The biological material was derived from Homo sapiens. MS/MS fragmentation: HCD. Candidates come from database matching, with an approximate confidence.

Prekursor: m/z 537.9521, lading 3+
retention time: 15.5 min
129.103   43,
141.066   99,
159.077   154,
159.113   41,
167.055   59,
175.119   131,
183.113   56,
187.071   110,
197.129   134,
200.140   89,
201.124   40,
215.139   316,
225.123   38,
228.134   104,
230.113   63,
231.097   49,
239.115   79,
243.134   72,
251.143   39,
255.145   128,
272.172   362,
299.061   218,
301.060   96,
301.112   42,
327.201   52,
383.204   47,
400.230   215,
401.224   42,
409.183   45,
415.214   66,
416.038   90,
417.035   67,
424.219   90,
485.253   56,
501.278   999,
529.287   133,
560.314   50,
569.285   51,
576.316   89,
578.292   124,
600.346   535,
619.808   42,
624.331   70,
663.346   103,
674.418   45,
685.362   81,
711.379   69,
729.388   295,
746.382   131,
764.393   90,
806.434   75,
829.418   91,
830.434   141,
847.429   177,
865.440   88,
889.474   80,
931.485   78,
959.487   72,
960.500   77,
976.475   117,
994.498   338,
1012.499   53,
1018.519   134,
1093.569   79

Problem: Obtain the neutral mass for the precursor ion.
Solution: By the relation M = (m/z − 1.00728) × 3, M is 1610.834 Da.

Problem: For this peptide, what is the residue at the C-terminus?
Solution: Arginine, R.

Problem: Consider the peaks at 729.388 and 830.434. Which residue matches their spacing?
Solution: The separation is 101.046, consistent with threonine (T) at residue mass 101.048.

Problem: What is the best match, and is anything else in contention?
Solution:
1) ELLTHSTTEVTQPR | high, 90%

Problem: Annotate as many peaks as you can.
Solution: 501.278 (y4+) | 600.346 (y5+) | 272.172 (y2+) | 215.139 (a2+) | 729.388 (y6+) | 400.230 (y3+) | 830.434 (y7+) | 1018.519 (y9+) | 175.119 (y1+) | 255.145 (y2-NH3+) | 578.292 (y10++) | 663.346 (b6-H2O+) | 764.393 (b7-H2O+) | 576.316 (b5-H2O+) | 865.440 (b8-H2O+) | 685.362 (y12++) | 239.115 (TH internal) | 931.485 (y8+) | 243.134 (b2+) | 711.379 (y6-H2O+) | 230.113 (TQ internal) | 183.113 (VT-H2O internal) | 1012.499 (b9+) | 569.285 (y10-H2O++) | 231.097 (TE internal) | 383.204 (y3-NH3+) | 619.808 (y11-H2O++) | 201.124 (VT internal) | 251.143 (y4++) | 225.123 (b2-H2O+)

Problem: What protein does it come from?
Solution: General transcription factor II-I (GTF2I, P78347), residues 542 to 555.

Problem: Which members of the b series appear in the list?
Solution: b2 and b9.

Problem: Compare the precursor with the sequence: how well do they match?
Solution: The calculated m/z is 537.9494, so the error is +5.0 ppm.